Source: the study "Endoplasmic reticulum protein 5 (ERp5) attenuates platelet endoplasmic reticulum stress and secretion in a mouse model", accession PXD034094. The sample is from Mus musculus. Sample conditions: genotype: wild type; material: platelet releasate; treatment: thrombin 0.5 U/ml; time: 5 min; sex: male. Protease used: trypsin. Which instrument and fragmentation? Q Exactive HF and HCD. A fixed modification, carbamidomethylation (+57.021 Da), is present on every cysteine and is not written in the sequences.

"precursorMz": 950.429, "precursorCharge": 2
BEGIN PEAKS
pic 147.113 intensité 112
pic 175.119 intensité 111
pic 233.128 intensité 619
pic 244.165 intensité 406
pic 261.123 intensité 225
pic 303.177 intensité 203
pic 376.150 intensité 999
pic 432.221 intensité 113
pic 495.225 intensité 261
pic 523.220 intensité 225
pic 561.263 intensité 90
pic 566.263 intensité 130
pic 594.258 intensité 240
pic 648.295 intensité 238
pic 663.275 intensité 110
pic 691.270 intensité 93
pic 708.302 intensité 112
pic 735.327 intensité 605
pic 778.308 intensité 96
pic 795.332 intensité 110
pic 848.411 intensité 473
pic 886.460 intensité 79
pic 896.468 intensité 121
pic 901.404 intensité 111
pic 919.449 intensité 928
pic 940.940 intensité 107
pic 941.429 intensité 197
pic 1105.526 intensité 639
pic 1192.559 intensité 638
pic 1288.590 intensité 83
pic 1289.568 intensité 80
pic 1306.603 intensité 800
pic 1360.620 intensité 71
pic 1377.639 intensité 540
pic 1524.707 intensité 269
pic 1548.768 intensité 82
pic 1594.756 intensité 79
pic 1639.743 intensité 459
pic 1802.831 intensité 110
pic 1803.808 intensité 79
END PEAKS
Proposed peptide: PYDFANSWALSSEEQR
Confidence: 99%
Modifications: none
Theoretical neutral mass: 1898.8435 Da
Matched intensity: 87%
Cleavages seen: 14 of 15
Protein match: von Willebrand factor (Vwf, Q8CIZ8)
Organism: Mus musculus
Residues the ladder does not order: P1-Y2
Assignments: 175.119 [y1], 233.128 [a2], 261.123 [b2], 303.177 [y2], 376.150 [b3], 432.221 [y3], 495.225 [a4], 523.220 [b4], 561.263 [y4], 566.263 [a5], 594.258 [b5], 648.295 [y5], 691.270 [b6-NH3], 708.302 [b6], 735.327 [y6], 778.308 [b7-NH3], 795.332 [b7], 848.411 [y7], 919.449 [y8], 941.429 [p-H2O²⁺], 1105.526 [y9], 1192.559 [y10], 1288.590 [y11-H2O], 1289.568 [y11-NH3], 1306.603 [y11], 1360.620 [y12-NH3], 1377.639 [y12], 1524.707 [y13], 1639.743 [y14]